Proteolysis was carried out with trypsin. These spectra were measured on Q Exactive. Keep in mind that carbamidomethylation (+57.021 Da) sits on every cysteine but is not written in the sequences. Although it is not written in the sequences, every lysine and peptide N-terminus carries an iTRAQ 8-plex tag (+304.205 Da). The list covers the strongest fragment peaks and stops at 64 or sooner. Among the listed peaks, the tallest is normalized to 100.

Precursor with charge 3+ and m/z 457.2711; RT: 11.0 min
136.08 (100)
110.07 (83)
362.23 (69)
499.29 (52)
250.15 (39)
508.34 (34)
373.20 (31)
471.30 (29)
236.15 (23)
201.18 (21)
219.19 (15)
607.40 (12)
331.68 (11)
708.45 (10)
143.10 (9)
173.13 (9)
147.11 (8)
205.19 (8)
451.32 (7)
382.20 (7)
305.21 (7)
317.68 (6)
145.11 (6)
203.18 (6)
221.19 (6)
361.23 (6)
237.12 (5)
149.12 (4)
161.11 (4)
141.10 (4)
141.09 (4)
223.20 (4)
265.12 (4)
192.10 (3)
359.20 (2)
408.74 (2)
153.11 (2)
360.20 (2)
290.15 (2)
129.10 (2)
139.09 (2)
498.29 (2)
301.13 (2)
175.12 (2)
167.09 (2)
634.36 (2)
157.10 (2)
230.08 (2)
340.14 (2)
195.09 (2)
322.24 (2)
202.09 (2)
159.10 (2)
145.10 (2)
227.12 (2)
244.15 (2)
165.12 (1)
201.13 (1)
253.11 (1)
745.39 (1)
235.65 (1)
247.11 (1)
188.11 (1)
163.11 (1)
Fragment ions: y1 +K at 451.32; y2 +G at 508.34; y3 +V at 607.40; y4 +T at 708.45; b1 +G at 362.23; b2 +H at 499.29; b2++ at 250.15; b3++ +Y at 331.68; b4++ +T at 382.20; b4-H2O at 745.39; b4-H2O++ at 373.20; a2 at 471.30; a3 at 634.36; VG-CO internal at 129.10; VG internal at 157.10; YT-CO internal at 237.12; YT-H2O internal at 247.11; YT internal at 265.12; HY internal at 301.13; imm. H at 110.07; imm. Y at 136.08; tag ion at 305.21
Putative peptide: GHYTVGK - confident
Elemental formula: C48[13C]14H100N16[15N]2O16
Calculated mass: 1368.7975 Da
Precursor error: -4.4 ppm
Matched intensity: 73%
Backbone bonds with an ion: 6 of 6
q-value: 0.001
Order taken from the database: none